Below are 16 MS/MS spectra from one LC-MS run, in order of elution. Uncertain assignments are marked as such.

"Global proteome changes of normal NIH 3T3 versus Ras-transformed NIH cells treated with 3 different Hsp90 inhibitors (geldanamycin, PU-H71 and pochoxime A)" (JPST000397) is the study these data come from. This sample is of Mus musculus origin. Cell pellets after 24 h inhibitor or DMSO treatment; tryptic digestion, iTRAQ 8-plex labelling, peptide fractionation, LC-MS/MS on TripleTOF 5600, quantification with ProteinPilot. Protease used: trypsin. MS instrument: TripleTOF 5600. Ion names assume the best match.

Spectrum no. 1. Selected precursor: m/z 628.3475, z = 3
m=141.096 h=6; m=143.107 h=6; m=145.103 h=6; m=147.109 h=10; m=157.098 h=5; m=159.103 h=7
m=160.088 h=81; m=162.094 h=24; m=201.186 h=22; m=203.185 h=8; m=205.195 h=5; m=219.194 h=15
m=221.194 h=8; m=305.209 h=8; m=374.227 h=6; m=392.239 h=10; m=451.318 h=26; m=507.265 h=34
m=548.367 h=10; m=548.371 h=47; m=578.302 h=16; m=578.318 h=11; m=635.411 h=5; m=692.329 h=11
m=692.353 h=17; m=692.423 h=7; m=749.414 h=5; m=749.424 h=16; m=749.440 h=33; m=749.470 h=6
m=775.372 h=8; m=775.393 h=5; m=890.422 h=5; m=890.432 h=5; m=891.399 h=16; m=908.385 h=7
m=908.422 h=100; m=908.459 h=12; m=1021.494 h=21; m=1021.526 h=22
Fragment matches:
451.318 y1
548.371 y2
635.411 y3
692.423 y4
749.440 y5
392.239 b1
507.265 b2
578.302 b3
692.353 b4
908.422 b6
1021.526 b7
775.393 b5-H2O
890.422 b6-H2O
891.399 b6-NH3
Leading candidate: (itraq8)-SDANTDLIGGSPK(itraq8)
How sure: 99%
Other contenders: -
Bond coverage: 11 of 12 | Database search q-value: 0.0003 | Protein: Monocarboxylate transporter 1 (Slc16a1, P53986)

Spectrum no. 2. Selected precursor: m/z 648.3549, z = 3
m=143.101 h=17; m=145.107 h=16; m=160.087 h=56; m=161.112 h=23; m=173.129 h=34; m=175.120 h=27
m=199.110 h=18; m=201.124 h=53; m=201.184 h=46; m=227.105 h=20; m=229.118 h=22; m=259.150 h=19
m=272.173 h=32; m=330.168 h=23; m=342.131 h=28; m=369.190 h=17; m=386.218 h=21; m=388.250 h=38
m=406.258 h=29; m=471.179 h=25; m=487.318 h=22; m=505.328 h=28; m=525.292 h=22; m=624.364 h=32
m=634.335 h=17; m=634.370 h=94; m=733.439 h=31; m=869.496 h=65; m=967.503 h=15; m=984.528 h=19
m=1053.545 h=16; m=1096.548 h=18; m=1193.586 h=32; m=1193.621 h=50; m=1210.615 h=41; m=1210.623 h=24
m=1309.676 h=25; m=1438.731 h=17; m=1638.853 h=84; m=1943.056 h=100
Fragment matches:
175.120 y1
272.173 y2
386.218 y3
869.496 y7
984.528 y8
1210.615 y10
1309.676 y11
1438.731 y12
406.258 b1
505.328 b2
634.370 b3
733.439 b4
369.190 y3-NH3
525.292 y4-NH3
624.364 y5-NH3
967.503 y8-NH3
1096.548 y9-NH3
1193.586 y10-NH3
487.318 b2-H2O
1943.056 precursor
201.124 internal VE-CO
229.118 internal VE
342.131 internal PED
Leading candidate: (itraq8)-TVEVPEDEVVRNPR
How sure: 99%
Other contenders: -
Bond coverage: 9 of 13 | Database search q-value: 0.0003 | Protein: Protein LYRIC (Mtdh, Q80WJ7)

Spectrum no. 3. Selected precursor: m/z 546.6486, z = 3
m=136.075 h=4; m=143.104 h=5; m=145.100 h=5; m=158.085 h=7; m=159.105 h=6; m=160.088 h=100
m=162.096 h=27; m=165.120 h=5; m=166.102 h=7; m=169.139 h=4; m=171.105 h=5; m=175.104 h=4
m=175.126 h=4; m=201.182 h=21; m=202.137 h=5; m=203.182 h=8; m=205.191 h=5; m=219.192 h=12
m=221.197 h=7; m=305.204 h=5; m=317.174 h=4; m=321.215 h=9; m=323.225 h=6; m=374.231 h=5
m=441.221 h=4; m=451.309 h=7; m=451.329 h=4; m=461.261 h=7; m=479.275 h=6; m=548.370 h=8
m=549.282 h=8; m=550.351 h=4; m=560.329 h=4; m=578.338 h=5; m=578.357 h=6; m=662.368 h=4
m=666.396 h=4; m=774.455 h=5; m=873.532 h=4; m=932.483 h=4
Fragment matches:
548.370 y2
549.282 b2
662.368 b3
Leading candidate: (itraq8)-EDISNNIPK(itraq8)
How sure: 90%
Other contenders: -
Bond coverage: 3 of 8 | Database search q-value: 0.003 | Protein: MKI67 FHA domain-interacting nucleolar phosphoprotein (Nifk, Q91VE6)

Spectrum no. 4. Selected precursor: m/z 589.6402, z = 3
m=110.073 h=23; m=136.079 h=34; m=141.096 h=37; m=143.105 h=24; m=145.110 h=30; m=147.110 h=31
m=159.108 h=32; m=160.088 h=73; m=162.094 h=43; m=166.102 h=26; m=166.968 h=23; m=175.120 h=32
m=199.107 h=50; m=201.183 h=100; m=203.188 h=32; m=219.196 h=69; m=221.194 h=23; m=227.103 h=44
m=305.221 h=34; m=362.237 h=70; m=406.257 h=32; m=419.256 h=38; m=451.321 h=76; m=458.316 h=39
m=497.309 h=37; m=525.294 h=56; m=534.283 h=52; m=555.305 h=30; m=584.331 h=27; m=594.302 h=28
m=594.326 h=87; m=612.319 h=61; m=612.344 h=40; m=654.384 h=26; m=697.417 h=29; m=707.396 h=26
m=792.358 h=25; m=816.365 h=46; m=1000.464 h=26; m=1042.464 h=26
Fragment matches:
175.120 y1
1000.464 y8
555.305 b2
654.384 b3
110.073 imm H
Leading candidate: (itraq8)-YSVIMLDEAHER
How sure: 90%
Other contenders: -
Bond coverage: 4 of 11 | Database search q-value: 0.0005 | Protein: Probable ATP-dependent RNA helicase DHX35 (Dhx35, A2ACQ1)

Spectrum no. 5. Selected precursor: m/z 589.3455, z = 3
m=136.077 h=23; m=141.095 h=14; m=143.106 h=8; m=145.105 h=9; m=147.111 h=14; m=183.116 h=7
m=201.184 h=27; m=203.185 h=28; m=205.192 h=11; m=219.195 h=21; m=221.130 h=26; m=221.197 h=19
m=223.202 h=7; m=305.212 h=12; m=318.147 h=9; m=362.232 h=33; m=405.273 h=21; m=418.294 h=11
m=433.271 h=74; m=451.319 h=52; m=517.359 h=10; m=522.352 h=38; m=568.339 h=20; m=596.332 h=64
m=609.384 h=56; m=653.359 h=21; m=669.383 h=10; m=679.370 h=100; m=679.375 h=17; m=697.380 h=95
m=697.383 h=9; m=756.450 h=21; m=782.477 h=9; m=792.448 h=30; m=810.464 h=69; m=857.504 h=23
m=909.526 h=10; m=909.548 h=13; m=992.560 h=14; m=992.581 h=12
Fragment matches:
451.319 y1
522.352 y2
609.384 y3
756.450 y4
857.504 y5
362.232 b1
433.271 b2
596.332 b3
697.383 b4
810.464 b5
909.526 b6
679.370 b4-H2O
792.448 b5-H2O
992.581 b7-H2O
405.273 a2
568.339 a3
669.383 a4
136.077 imm Y
305.212 intact tag
Leading candidate: (itraq8)-GAYTLVTFSAK(itraq8)
How sure: 99%
Other contenders: -
Bond coverage: 10 of 10 | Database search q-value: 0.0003 | Protein: Lysosomal alpha-glucosidase (Gaa, P70699)

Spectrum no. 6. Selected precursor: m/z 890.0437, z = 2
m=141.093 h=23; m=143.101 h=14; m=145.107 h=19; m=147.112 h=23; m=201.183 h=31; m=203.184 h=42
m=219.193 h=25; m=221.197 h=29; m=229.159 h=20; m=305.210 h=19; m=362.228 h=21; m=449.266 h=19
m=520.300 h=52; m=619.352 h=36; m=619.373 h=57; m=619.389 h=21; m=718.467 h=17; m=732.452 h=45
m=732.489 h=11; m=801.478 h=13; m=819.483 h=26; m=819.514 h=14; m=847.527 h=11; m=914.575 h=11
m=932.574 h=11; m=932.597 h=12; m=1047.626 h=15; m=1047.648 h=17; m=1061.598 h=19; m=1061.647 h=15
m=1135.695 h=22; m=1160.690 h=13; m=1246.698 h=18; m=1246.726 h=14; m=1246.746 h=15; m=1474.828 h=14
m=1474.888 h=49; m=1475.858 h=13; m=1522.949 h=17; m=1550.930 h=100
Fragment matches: no assignments
Leading candidate: (itraq8)-QQLIEVEIAK(itraq8)
How sure: 60%
Other contenders: -

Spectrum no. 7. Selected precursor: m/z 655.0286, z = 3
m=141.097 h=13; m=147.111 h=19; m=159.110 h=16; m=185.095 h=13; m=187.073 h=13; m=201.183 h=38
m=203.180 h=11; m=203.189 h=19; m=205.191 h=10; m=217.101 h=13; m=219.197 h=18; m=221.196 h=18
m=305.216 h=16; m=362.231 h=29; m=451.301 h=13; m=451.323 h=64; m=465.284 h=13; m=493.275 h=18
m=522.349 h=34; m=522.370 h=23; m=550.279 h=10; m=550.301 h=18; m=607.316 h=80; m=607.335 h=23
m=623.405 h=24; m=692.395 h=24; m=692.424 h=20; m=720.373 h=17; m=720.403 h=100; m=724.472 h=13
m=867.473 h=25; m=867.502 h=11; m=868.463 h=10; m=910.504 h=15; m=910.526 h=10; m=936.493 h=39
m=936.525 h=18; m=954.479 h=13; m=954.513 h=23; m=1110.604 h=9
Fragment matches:
451.323 y1
522.349 y2
623.405 y3
910.504 y6
362.231 b1
493.275 b2
550.301 b3
607.316 b4
720.403 b5
867.473 b6
954.513 b7
1110.604 b9
936.493 b7-H2O
465.284 a2
187.073 internal GE
305.216 intact tag
Leading candidate: (itraq8)-GMGGLFSVGETTAK(itraq8)
How sure: 99%
Other contenders: -
Bond coverage: 12 of 13 | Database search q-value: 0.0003 | Protein: Mitochondrial inner membrane m-AAA protease component AFG3L2 (Afg3l2, Q8JZQ2)

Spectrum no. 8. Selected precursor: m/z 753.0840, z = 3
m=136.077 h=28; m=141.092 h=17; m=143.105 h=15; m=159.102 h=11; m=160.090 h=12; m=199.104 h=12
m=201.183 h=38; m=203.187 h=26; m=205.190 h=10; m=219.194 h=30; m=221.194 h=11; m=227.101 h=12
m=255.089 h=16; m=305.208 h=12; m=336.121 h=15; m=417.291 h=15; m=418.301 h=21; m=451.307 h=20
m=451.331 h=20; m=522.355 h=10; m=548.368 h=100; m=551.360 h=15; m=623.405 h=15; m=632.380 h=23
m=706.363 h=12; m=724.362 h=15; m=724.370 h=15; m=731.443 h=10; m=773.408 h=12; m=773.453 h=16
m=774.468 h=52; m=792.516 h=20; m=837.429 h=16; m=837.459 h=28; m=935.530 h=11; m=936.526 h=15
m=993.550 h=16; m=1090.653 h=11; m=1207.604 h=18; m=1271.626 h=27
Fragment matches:
548.368 y2
774.468 y4
724.362 b4
837.459 b5
936.526 b6
993.550 b7
1271.626 b9
706.363 b4-H2O
773.453 b5-CH4SO
336.121 internal GYD
136.077 imm Y
Leading candidate: (itraq8)-GM(ox)NTLVGYDLVPEPK(itraq8)
How sure: 99%
Other contenders: -
Bond coverage: 7 of 14 | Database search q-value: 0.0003 | Protein: Cytochrome c oxidase subunit 5A, mitochondrial (Cox5a, P12787)

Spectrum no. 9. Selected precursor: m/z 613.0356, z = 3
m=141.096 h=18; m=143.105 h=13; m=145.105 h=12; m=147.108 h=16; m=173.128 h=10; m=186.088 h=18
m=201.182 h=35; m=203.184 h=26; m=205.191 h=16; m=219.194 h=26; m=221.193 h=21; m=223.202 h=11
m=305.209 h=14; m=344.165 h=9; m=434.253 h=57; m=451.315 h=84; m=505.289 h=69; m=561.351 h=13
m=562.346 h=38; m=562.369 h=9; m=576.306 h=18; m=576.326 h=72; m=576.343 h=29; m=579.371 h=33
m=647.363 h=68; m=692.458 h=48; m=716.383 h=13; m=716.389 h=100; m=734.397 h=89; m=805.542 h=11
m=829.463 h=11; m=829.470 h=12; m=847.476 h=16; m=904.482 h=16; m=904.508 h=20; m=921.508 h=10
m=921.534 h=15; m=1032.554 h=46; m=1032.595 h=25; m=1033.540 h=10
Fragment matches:
451.315 y1
579.371 y2
692.458 y3
805.542 y4
434.253 b1
505.289 b2
576.326 b3
647.363 b4
734.397 b5
847.476 b6
904.508 b7
1032.554 b8
562.346 y2-NH3
716.389 b5-H2O
829.470 b6-H2O
186.088 internal GQ
305.209 intact tag
Leading candidate: (itraq8)-EAAASLGQILQK(itraq8)
How sure: 99%
Other contenders: -
Bond coverage: 11 of 11 | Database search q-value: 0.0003

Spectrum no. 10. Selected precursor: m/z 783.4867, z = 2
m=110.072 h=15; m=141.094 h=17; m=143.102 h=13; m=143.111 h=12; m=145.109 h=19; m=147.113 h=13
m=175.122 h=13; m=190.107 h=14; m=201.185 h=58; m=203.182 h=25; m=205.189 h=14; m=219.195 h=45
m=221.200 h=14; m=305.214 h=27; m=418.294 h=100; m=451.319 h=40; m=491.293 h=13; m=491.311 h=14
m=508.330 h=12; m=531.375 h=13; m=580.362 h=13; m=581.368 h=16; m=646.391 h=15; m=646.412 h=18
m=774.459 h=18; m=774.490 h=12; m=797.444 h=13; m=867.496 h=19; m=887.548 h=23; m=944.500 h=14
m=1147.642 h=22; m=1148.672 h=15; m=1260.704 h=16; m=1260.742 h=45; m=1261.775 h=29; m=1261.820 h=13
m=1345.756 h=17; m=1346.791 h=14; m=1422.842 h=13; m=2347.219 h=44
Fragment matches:
451.319 y1
580.362 y2
1148.672 y7
418.294 b1
531.375 b2
646.412 b3
774.459 b4
887.548 b5
774.490 precursor-H2O++
305.214 intact tag
Leading candidate: (itraq8)-LLDQIVEK(itraq8)
How sure: 99%
Other contenders: -
Bond coverage: 7 of 7 | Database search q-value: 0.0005 | Protein: Far upstream element-binding protein 1 (Fubp1, Q91WJ8)

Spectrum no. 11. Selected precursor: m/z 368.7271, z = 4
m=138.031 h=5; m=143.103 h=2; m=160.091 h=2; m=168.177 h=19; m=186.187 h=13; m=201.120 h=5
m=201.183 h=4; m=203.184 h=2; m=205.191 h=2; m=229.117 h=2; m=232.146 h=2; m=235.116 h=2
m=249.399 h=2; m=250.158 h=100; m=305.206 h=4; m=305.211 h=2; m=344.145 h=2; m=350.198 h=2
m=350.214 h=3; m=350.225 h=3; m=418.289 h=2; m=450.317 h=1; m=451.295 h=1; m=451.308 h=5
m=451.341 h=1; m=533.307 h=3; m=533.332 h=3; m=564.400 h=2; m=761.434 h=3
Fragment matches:
564.400 y2
418.289 b1
533.332 b2
761.434 b4
305.211 intact tag
Leading candidate: (itraq8)-LDDLFLK(itraq8)
How sure: 55%
Other contenders: (itraq8)-LDLDFLK(itraq8) (35%)

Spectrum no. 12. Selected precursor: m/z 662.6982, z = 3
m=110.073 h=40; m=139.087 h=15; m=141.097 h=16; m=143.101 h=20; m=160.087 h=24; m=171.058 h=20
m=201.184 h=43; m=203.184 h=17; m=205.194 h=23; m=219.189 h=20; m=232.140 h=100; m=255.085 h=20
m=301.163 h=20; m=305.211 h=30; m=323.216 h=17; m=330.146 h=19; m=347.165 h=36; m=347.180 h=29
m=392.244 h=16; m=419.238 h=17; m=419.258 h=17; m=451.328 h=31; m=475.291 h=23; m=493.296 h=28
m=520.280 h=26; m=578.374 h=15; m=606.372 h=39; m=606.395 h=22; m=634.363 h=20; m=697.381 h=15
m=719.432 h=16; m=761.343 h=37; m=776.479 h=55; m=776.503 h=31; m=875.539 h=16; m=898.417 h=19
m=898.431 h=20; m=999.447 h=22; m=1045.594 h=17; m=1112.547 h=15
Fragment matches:
232.140 y2
392.244 b1
493.296 b2
606.372 b3
776.479 b5
875.539 b6
578.374 a3
110.073 imm H
305.211 intact tag
Leading candidate: (itraq8)-STLLGVLTHGELDNGR
How sure: 90%
Other contenders: -
Bond coverage: 6 of 15 | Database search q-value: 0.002 | Protein: GTP-binding protein 1 (Gtpbp1, O08582)

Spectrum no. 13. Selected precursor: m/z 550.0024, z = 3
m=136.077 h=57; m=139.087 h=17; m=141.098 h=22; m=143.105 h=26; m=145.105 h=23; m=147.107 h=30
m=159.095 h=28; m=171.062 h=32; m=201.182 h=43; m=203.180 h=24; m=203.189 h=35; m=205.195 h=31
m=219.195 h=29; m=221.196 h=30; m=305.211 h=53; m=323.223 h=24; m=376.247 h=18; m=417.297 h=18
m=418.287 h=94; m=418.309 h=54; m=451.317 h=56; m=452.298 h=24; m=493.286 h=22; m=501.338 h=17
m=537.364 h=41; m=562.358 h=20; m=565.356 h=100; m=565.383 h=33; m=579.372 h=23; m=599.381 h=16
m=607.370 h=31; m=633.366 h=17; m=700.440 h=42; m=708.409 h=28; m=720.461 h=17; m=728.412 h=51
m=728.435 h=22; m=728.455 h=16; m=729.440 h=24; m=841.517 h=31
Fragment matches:
451.317 y1
579.372 y2
708.409 y3
565.356 b2
728.435 b3
841.517 b4
562.358 y2-NH3
537.364 a2
700.440 a3
136.077 imm Y
305.211 intact tag
Leading candidate: (itraq8)-IFYLVEQK(itraq8)
How sure: 99%
Other contenders: -
Bond coverage: 6 of 7 | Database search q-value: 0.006 | Protein: Histidine--tRNA ligase, mitochondrial (Hars2, Q99KK9)

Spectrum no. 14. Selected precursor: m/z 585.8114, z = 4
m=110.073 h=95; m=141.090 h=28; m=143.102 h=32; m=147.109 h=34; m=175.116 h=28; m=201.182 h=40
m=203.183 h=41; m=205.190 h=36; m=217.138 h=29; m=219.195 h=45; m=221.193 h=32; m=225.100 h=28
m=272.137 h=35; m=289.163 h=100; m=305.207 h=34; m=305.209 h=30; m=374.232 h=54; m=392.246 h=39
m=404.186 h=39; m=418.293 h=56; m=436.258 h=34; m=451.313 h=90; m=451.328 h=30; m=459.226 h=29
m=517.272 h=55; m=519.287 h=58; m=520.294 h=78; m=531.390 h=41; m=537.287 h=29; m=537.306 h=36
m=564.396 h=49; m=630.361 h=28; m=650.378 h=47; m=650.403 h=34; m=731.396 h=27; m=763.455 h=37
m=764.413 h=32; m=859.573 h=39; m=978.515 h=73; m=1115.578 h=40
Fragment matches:
175.116 y1
289.163 y2
404.186 y3
517.272 y4
630.361 y5
731.396 y6
392.246 b1
520.294 b2
764.413 b4
978.515 b6
1115.578 b7
272.137 y2-NH3
110.073 imm H
305.209 intact tag
Leading candidate: (itraq8)-SQPFVDHVFTFTILDNR
How sure: 99%
Other contenders: -
Bond coverage: 11 of 16 | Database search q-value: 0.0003 | Protein: Ribosome biogenesis protein BRX1 homolog (Brix1, Q9DCA5)

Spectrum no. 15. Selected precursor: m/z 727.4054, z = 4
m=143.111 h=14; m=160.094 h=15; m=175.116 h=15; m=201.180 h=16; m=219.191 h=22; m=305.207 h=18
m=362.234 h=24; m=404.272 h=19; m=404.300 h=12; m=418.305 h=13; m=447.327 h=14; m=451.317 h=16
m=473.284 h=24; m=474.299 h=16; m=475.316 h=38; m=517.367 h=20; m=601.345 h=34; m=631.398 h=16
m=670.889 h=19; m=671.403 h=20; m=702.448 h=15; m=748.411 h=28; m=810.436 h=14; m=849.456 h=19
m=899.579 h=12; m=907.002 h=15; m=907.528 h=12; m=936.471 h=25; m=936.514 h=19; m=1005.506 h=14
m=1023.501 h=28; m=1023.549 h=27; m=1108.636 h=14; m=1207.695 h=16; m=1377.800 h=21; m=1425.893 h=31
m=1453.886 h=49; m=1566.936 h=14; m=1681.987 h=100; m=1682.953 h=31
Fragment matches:
175.116 y1
473.284 y4
601.345 y5
748.411 y6
849.456 y7
362.234 b1
475.316 b2
631.398 b4
702.448 b5
670.889 b12++
1453.886 b13
1566.936 b14
1681.987 b15
907.002 b16++
1005.506 y9-H2O
447.327 a2
Leading candidate: (itraq8)-GLVGAVARPTGGIIDMASSTFQGIQR
How sure: 99%
Other contenders: -
Bond coverage: 14 of 25 | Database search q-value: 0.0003 | Protein: Intermembrane lipid transfer protein VPS13C (Vps13c, Q8BX70)

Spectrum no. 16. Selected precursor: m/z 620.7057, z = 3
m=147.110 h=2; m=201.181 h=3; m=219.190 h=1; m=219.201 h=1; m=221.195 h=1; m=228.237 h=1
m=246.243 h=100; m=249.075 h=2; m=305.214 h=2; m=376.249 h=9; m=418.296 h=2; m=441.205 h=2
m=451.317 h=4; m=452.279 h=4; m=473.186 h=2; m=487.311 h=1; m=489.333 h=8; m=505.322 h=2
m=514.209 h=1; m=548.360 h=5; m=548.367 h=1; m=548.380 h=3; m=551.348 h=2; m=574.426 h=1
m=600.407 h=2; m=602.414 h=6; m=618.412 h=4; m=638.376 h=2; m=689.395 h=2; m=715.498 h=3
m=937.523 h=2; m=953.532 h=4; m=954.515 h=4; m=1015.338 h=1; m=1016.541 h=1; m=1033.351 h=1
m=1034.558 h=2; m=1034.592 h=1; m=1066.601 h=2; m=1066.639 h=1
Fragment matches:
451.317 y1
548.367 y2
452.279 b1
551.348 b2
638.376 b3
953.532 b6
1066.601 b7
Leading candidate: (itraq8)-FVSISDLFVPK(itraq8)
How sure: 90%
Other contenders: -
Bond coverage: 7 of 10 | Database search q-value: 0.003 | Protein: Rab GDP dissociation inhibitor beta (Gdi2, Q61598)